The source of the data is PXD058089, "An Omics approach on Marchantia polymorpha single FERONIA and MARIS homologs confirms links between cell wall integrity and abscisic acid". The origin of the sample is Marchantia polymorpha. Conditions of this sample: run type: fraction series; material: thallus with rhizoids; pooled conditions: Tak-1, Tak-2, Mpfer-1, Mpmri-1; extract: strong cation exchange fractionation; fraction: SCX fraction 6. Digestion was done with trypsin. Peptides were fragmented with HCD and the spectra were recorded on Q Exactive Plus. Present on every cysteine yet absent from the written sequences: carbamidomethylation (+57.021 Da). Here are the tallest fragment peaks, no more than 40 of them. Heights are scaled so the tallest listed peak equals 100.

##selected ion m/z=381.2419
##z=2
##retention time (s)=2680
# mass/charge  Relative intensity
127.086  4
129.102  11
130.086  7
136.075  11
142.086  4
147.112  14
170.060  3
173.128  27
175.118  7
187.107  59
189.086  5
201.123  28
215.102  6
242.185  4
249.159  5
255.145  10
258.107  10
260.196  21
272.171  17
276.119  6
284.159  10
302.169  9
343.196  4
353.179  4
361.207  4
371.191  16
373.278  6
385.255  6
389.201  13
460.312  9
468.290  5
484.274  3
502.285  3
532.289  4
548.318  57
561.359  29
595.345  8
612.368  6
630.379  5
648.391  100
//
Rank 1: ISTSLLK - 99%
Elemental formula: C34H64N8O11
Calculated mass: 760.4695 Da
Mass error: -0.3 ppm
Protein: AMP-dependent synthetase/ligase domain-containing protein (AXG93_333s1060, A0A176VUG2)
Residues the ladder does not order: none
Interpreted peaks: [(129.102, "y_1-H2O"), (130.086, "y_1-NH3"), (147.112, "y_1"), (173.128, "a_2"), (189.086, "int ST"), (201.123, "b_2"), (242.185, "y_2-H2O"), (258.107, "int STS-H2O"), (260.196, "y_2"), (276.119, "int STS"), (284.159, "b_3-H2O"), (302.169, "b_3"), (361.207, "a_4"), (371.191, "b_4-H2O"), (373.278, "y_3"), (389.201, "b_4"), (460.312, "y_4"), (484.274, "b_5-H2O"), (502.285, "b_5"), (561.359, "y_5"), (630.379, "y_6-H2O"), (648.391, "y_6")]